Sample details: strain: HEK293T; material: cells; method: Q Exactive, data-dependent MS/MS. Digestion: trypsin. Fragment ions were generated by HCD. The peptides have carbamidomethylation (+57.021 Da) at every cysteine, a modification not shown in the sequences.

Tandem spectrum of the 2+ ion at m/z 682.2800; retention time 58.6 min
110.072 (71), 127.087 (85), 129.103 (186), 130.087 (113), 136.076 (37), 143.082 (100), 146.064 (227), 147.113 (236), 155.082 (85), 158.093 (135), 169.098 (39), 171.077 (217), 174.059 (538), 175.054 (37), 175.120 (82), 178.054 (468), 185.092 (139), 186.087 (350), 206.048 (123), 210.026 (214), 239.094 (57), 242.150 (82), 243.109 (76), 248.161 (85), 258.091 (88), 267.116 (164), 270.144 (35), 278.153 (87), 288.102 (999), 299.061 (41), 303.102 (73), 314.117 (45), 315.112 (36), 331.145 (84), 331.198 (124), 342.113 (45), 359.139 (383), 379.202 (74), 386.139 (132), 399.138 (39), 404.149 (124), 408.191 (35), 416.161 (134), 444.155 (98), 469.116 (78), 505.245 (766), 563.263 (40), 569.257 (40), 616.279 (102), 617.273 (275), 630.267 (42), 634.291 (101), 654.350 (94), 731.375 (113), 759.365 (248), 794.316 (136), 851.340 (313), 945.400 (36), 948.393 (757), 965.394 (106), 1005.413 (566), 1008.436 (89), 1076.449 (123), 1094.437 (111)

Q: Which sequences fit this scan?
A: {"[Acetyl]-MNAGPGCEPCTK": 0.99}

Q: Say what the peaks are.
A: 127.087 GP-CO internal | 129.103 y1-H2O | 130.087 y1-NH3 | 146.064 a1 | 147.113 y1 | 155.082 GP internal | 158.093 NA-CO internal | 174.059 b1 | 186.087 NA internal | 243.109 NAG internal | 248.161 y2 | 258.091 PC internal | 288.102 b2 | 315.112 PGC internal | 331.145 a3 | 342.113 b3-NH3 | 359.139 b3 | 399.138 b4-NH3 | 408.191 y3 | 416.161 b4 | 444.155 PGCE internal | 505.245 y4 | 616.279 y5-H2O | 634.291 y5 | 794.316 y6 | 851.340 y7 | 948.393 y8 | 1005.413 y9 | 1076.449 y10